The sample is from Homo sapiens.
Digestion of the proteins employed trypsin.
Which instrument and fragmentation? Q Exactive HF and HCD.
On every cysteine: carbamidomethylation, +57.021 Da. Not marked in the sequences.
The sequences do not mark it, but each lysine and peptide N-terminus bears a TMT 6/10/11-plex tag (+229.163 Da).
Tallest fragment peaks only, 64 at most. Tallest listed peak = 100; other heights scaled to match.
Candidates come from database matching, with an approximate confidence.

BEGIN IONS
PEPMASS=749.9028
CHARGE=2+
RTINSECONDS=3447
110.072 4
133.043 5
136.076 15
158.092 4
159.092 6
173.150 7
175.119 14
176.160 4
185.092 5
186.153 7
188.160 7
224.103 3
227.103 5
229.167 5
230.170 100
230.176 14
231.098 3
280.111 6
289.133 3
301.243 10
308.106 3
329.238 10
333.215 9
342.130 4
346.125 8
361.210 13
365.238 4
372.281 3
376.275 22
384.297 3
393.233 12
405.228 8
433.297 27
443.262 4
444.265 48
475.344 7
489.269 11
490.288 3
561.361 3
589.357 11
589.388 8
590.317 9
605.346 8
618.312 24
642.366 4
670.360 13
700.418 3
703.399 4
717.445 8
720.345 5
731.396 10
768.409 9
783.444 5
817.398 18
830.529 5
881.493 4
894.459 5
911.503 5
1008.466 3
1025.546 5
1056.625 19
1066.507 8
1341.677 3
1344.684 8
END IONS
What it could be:
1. MQELYGDGK: 0.99
Monoisotopic mass: 1497.7903 Da | Measured neutral mass: 1497.791 Da | Order taken from the database: G6-D7
What each peak is: imm(Y) (136.076) | intact tag (230.170) | a_1 (333.215) | b_1 (361.210) | y_1 (376.275) | y_2 (433.297) | b_2 (489.269) | a_3 (590.317) | y_4 (605.346) | b_3 (618.312) | a_4 (703.399) | b_4 (731.396) | y_5 (768.409) | y_6 (881.493) | b_5 (894.459) | b_7 (1066.507)